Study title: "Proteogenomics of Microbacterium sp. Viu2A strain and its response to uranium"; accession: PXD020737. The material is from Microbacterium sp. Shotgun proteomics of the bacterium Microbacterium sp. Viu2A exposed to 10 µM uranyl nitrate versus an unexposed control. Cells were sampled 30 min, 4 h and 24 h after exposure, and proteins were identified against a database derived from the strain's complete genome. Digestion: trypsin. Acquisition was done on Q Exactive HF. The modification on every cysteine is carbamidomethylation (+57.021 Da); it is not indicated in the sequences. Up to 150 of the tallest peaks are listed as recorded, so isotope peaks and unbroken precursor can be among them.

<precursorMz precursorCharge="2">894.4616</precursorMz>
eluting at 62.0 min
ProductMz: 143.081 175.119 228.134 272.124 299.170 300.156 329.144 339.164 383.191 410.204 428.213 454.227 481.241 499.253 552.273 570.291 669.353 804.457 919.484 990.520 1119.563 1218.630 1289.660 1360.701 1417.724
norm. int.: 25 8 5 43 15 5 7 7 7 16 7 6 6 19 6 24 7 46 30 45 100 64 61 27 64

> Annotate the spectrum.
175.12	y1 +R
804.46	y8
919.48	y9 +D
990.52	y10 +A
1119.56	y11 +E
1218.63	y12 +V
1289.66	y13 +A
1360.70	y14 +A
1417.72	y15 +G
143.08	b2 +AA
272.12	b3 +E
428.21	b5 +VG
499.25	b6 +A
570.29	b7 +A
669.35	b8 +V
410.20	b5-18
481.24	b6-18
552.27	b7-18
228.13	int VGA
299.17	int VGAA
300.16	int AEV

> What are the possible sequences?
AAEVGAAVEADGTTASIVR (confidence 99%)

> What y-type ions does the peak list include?
y1, y8, y9, y10, y11, y12, y13, y14 and y15.